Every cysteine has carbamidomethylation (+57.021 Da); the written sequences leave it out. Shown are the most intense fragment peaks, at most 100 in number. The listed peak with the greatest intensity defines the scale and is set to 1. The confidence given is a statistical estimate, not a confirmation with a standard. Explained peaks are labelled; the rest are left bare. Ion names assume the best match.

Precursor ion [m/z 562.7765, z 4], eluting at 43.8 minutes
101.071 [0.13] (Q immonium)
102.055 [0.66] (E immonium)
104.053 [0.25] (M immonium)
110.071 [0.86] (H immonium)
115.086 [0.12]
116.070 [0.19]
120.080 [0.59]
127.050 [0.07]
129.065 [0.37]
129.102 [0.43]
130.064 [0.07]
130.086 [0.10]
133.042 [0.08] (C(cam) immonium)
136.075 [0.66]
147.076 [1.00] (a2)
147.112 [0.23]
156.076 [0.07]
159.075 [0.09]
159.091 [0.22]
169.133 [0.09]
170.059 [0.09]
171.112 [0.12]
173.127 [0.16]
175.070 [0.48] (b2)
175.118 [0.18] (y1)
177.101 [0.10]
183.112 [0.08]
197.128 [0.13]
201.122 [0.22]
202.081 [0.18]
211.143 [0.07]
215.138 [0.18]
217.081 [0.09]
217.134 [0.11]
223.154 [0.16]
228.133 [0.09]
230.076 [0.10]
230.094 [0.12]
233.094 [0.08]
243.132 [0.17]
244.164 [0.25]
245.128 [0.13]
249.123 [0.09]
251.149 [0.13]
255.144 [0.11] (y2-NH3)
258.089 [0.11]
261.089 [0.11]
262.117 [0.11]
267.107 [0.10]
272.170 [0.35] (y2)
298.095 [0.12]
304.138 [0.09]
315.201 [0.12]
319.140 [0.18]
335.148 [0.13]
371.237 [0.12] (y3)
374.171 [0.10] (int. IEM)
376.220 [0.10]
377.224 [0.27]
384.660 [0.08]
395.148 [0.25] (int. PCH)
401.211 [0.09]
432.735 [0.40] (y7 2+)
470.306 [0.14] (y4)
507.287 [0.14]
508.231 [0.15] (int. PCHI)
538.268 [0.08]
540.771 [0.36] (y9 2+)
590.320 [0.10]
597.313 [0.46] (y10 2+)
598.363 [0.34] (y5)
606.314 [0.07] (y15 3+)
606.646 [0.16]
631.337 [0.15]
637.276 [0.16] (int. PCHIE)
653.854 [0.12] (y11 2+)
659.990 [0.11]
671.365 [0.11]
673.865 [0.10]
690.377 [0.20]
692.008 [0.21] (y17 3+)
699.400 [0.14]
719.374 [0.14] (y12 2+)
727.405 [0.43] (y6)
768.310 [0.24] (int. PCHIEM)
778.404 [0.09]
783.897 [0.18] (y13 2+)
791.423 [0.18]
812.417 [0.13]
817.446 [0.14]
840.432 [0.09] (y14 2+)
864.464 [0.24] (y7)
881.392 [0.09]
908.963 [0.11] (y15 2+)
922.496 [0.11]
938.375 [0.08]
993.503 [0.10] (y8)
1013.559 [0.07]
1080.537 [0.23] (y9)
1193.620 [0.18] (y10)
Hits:
1. SSPCHIEMILSEHEQVVPR [99%]
Mods: only the fixed ones; Formula: C95H154N28O31S2; Theoretical neutral mass: 2247.0776 Da; Error: -0.3 ppm; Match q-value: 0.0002; Cleavage: one end was not made by the enzyme; Order taken from the database: P3-C4

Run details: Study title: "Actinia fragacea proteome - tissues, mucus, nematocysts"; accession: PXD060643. The material is from Actinia fragacea. Sample details: extract: SDT buffer protein extract, trypsin digest. Enzymatic digestion was performed using trypsin. Analysis was carried out on Q Exactive HF.